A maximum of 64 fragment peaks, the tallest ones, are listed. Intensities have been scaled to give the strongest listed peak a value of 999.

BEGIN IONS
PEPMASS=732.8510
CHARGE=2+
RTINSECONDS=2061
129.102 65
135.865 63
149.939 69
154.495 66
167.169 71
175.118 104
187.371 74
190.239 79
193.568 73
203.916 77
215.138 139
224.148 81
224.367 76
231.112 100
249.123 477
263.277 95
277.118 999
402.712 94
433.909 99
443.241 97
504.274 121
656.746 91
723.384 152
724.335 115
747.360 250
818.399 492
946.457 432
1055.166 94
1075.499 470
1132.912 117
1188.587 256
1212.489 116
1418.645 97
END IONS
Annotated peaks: 277.118 -> b(2), 818.399 -> y(7), 249.123 -> a(2), 1075.499 -> y(9), 946.457 -> y(8), 1188.587 -> y(10), 747.360 -> y(6), 504.274 -> y(4), 724.335 -> parent-NH3^2+, 175.118 -> y(1)
Proposed peptides: {"FEIEQANESLER": "almost certain, 99%"}
Mods: none
Calculated mass: 1463.6892 Da
Error: -1.2 ppm
Cleavages seen: 7 of 11
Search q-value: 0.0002
Taxon: Flavobacterium johnsoniae
Neutral mass: 1463.687 Da

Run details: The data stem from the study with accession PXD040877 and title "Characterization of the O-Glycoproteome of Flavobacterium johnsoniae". The origin of the sample is Flavobacterium johnsoniae UW101. Sample details: strain: UW101; extract: SDS-PAGE gel bands, trypsin digest. The digesting enzyme was trypsin. The instrument was Orbitrap Fusion Lumos.